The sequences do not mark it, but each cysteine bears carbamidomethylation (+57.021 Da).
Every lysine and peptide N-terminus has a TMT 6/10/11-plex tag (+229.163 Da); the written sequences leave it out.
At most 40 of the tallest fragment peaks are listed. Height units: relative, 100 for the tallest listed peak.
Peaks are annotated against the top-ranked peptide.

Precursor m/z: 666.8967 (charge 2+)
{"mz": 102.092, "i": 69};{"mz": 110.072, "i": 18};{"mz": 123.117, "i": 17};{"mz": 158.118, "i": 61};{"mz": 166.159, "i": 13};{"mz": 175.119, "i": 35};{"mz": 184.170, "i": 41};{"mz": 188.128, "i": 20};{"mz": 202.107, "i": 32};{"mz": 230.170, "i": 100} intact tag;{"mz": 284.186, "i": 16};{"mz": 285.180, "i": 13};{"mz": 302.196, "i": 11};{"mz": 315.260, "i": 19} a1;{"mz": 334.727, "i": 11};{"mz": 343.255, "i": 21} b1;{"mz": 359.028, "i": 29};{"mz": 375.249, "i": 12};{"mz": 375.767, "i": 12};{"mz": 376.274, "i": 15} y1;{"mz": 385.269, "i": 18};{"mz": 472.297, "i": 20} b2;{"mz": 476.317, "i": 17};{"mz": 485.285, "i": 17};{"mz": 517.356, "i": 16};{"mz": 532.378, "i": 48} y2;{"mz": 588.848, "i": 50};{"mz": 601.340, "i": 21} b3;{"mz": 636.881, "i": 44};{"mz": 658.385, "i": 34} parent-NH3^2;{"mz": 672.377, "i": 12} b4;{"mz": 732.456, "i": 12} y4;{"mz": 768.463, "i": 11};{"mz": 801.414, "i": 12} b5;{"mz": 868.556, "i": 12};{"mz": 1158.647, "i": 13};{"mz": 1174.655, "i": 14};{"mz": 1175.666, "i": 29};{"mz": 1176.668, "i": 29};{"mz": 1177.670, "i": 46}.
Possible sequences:
* LEEAERK (confident, 99%)
Modifications: only the fixed ones
Chemical formula: C52[13C]8H103N13[15N]2O18
Precursor error: -2.0 ppm
Explained intensity: 30%
Cleavages seen: 6 of 6
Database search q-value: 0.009

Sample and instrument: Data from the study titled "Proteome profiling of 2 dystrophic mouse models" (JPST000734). The sample originates from Mus musculus. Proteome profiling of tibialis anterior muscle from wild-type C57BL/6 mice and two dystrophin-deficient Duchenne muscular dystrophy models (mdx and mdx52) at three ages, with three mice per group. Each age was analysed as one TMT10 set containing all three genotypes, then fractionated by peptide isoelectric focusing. Recorded for this sample: strain: C57BL/6 background; material: tibialis anterior muscle; health: mixed: healthy and Duchenne muscular dystrophy models; multiplexed genotypes: wild type, mdx, mdx52 (3 mice each); fraction: IEF fraction 66. Protein cleavage by trypsin. Note that the data were acquired on Q Exactive with HCD fragmentation.